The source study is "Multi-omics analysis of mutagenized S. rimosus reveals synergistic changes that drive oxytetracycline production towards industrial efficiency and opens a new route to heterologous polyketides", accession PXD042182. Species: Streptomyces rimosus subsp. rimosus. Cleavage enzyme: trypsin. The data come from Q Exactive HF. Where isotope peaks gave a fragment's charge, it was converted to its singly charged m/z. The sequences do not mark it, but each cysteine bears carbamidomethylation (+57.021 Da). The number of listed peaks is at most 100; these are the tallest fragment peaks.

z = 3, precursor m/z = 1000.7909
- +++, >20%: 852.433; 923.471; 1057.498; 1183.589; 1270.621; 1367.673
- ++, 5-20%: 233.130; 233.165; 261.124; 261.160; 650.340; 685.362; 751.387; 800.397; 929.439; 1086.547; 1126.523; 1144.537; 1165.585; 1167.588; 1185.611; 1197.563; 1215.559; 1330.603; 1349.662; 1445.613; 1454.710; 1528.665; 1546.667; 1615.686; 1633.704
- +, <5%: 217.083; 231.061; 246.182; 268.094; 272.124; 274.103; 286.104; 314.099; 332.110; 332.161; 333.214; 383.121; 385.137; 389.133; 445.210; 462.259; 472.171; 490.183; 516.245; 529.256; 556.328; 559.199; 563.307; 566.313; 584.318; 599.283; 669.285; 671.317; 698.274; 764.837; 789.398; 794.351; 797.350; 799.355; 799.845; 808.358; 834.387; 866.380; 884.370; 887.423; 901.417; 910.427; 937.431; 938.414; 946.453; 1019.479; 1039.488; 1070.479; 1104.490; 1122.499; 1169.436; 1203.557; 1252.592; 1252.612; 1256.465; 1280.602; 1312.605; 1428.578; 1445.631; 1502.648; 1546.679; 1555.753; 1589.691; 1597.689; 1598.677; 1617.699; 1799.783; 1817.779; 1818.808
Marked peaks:
246.182 y2+ +VK
333.214 y3+ +S
462.259 y4+ +E
563.307 y5+ +T
650.340 y6+ +S
751.387 y7+ +T
852.433 y8+ +T
923.471 y9+ +A
1086.547 y10+ +Y
1183.589 y11+ +P
1270.621 y12+ +S
1367.673 y13+ +P
1454.710 y14+ +S
1555.753 y15+ +T
261.160 b2+ +FI
584.318 b5+ +VSH
685.362 b6+ +T
800.397 b7+ +D
929.439 b8+ +E
1057.498 b9+ +Q
529.256 b9++
1144.537 b10+ +S
1215.559 b11+ +A
1330.603 b12+ +D
1445.613 b13+ +D
1546.667 b14+ +T
1633.704 b15+ +S
1817.779 b17+ +PS
1165.585 y11-H2O+
1252.612 y12-H2O+
1349.662 y13-H2O+
566.313 b5-H2O+
1039.488 b9-H2O+
1126.523 b10-H2O+
1197.563 b11-H2O+
599.283 b11-H2O++
1312.605 b12-H2O+
1428.578 b13-NH3+
1528.665 b14-H2O+
764.837 b14-H2O++
1615.686 b15-H2O+
808.358 b15-H2O++
1799.783 b17-H2O+
233.165 a2+
556.328 a5+
217.083 internal TD
231.061 internal DD
233.130 internal PY-CO
261.124 internal PY
272.124 internal SPS
274.103 internal SAD
314.099 internal DDT-H2O
332.110 internal DDT
332.161 internal PYA
389.133 internal SADD
445.210 internal PSPY
516.245 internal PSPYA
Sequence: FIVSHTDEQSADDTSPSPYATTSTESVK
Probability correct: 0.99
PTMs: none | Molecular formula: C127H194N32O52 | Monoisotopic mass: 2999.3520 Da | Matched intensity: 86% | Cleavages seen: 23 of 27 | Protein: Phosphodiesterase (SRIMR7_09980, A0ABY3YXC0) | Position in protein: 68-95